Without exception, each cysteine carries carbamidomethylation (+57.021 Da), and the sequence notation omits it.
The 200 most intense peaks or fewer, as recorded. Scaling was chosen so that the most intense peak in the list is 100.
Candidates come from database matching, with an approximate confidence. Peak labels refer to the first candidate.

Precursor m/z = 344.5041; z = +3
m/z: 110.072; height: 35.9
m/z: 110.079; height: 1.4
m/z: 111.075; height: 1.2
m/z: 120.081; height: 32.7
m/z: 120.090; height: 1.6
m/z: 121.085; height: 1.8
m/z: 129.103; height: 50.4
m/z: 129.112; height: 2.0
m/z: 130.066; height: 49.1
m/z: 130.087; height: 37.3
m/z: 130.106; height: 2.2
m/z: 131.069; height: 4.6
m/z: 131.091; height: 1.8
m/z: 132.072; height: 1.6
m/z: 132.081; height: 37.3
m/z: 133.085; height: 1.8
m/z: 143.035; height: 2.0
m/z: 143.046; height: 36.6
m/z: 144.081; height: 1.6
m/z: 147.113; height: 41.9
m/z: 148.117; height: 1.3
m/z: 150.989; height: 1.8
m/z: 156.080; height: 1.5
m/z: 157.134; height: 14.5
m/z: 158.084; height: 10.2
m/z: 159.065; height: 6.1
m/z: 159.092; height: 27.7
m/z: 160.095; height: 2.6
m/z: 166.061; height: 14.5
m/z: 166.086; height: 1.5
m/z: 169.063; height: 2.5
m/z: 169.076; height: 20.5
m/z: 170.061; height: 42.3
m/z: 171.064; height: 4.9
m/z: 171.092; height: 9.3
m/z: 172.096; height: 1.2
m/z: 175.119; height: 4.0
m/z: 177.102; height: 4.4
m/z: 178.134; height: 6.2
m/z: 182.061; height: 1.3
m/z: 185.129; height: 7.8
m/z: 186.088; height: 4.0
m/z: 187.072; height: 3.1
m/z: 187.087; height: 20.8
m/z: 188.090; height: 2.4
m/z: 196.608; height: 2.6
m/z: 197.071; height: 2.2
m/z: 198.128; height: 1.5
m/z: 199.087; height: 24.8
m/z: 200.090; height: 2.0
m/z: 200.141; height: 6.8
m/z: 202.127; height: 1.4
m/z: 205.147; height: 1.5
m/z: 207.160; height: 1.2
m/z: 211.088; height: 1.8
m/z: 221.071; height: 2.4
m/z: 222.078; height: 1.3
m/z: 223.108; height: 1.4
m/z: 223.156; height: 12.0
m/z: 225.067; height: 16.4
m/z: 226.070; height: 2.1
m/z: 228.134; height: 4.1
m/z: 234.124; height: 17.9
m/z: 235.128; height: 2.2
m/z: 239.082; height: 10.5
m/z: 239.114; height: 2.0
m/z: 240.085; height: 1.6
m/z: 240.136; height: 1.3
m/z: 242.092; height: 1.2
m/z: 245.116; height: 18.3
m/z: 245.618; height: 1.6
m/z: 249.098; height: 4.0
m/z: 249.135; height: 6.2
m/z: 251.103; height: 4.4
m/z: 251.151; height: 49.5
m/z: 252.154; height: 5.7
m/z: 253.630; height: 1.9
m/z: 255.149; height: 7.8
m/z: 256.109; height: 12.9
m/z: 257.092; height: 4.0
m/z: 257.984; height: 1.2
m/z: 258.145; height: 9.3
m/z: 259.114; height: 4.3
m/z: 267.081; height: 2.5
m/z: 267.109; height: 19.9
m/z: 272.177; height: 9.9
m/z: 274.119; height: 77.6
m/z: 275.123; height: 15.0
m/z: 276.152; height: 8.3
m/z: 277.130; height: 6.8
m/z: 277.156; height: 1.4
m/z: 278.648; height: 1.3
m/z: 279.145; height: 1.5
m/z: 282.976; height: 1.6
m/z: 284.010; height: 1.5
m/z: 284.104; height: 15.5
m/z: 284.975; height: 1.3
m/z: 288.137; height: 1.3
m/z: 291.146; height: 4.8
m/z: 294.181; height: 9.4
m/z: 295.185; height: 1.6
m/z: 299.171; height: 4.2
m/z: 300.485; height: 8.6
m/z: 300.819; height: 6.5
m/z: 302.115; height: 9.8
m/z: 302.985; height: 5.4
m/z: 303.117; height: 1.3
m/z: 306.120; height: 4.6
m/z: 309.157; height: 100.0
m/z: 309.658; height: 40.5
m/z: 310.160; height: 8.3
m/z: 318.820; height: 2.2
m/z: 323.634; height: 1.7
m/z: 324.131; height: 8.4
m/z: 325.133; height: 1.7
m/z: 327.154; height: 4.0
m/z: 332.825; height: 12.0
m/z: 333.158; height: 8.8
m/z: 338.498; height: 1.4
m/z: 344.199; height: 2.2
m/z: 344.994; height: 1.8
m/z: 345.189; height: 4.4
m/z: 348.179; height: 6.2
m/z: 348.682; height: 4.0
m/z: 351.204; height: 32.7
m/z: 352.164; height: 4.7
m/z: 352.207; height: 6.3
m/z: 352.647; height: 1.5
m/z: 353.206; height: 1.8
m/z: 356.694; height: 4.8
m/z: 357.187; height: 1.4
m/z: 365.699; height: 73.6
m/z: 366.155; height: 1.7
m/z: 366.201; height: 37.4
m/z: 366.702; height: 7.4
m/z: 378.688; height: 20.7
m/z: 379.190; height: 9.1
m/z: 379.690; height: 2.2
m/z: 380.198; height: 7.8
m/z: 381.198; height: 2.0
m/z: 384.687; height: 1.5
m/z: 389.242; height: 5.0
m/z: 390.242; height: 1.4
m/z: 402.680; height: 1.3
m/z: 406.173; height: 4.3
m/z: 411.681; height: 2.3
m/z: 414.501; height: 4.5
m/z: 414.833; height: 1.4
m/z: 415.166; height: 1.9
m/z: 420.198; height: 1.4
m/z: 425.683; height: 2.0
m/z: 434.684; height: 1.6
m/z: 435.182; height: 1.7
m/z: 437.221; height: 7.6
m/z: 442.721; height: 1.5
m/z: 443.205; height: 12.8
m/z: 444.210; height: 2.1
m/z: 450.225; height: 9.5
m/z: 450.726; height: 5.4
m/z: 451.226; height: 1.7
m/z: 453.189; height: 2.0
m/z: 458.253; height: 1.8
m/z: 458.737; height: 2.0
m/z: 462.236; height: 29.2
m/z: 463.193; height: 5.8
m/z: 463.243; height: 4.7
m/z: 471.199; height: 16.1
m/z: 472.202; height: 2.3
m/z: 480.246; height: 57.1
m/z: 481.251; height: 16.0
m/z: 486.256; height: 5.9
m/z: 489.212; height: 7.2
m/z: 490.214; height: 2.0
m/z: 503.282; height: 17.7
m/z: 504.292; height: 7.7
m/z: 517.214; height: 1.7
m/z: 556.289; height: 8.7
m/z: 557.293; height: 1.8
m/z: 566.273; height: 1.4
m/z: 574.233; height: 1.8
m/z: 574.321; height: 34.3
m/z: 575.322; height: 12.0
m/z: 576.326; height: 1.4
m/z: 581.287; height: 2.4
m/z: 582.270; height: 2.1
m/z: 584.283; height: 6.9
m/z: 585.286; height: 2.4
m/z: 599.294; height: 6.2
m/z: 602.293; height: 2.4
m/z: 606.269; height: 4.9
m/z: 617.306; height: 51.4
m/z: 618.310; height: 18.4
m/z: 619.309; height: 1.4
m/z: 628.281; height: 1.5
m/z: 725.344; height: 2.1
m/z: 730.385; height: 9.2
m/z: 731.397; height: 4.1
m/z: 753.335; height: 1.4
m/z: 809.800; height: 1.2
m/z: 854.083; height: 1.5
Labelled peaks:
y1 147.113
y2 294.181
y3 351.204
y4 480.246
y5 617.306
y5(2+) 309.157
y6 730.385
y6(2+) 365.699
y7(2+) 458.737
b2 302.115
y1-H2O 129.103
y1-NH3 130.087
y4-H2O 462.236
y5-H2O 599.294
y6-H2O(2+) 356.694
y6-NH3(2+) 357.187
y7-NH3(2+) 450.225
b2-H2O 284.104
a2 274.119
precursor-H2O(3+) 338.498
EG-H2O internal 169.063
EG internal 187.072
LH-CO internal 223.156
HE-CO internal 239.114
HE-H2O internal 249.098
LH internal 251.151
HE internal 267.109
HEG-H2O internal 306.120
HEG internal 324.131
HEGF internal 471.199
WLHE internal 566.273
Imm-H 110.072
Imm-F 120.081
Imm-W 159.092
Imm-H iso1 111.075
Imm-F iso1 121.085
y1-NH3 iso1 131.091
y1 iso1 148.117
Imm-W iso1 160.095
LH internal iso1 252.154
a2 iso1 275.123
y2 iso1 295.185
b2 iso1 303.117
y5(2+) iso1 309.658
y5(2+) iso2 310.160
HEG internal iso1 325.133
y3 iso1 352.207
y6(2+) iso1 366.201
y6(2+) iso2 366.702
y7-NH3(2+) iso1 450.726
y7-NH3(2+) iso2 451.226
y4-H2O iso1 463.243
HEGF internal iso1 472.202
y4 iso1 481.251
y5 iso1 618.310
y5 iso2 619.309
Ranked matches:
* DWLHEGFK, probability 99%
PTMs: none
Molecular formula: C49H66N12O13
Share of listed intensity explained: 54%
Bond coverage: 7 of 7
Protein match: Guanylate-binding protein 6 (GBP6, Q6ZN66)
Location: 558-565
Neutral mass: 1030.490 Da

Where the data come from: Organism of origin: Homo sapiens. Ion dissociation was performed by HCD.